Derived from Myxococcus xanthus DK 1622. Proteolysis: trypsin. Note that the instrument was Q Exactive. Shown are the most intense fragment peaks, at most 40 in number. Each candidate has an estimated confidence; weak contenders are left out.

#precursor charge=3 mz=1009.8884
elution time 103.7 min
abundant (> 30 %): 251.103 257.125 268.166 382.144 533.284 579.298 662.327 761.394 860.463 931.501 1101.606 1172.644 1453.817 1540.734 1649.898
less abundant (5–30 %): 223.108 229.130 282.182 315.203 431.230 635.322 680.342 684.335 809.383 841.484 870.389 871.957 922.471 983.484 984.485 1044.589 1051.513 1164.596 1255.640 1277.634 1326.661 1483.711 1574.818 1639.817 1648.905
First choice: APVYGFSLTGKPVADAPALAGLAVVEPGGFR
Match probability: 0.90
Error: +6.7 ppm
Protein match: UDP-N-acetylmuramoylalanine--D-glutamate ligase (murD, Q1D0S8)
Residues: 237-267
Organism: Myxococcus xanthus
Fragment annotation: 268.166 is b3, 282.182 is internal PAL, 431.230 is b4, 533.284 is y5, 635.322 is b6, 662.327 is y6, 761.394 is y7, 860.463 is y8, 871.957 is b18(2+), 931.501 is y9, 1044.589 is y10, 1101.606 is y11, 1172.644 is y12, 1453.817 is y15, 1574.818 is b16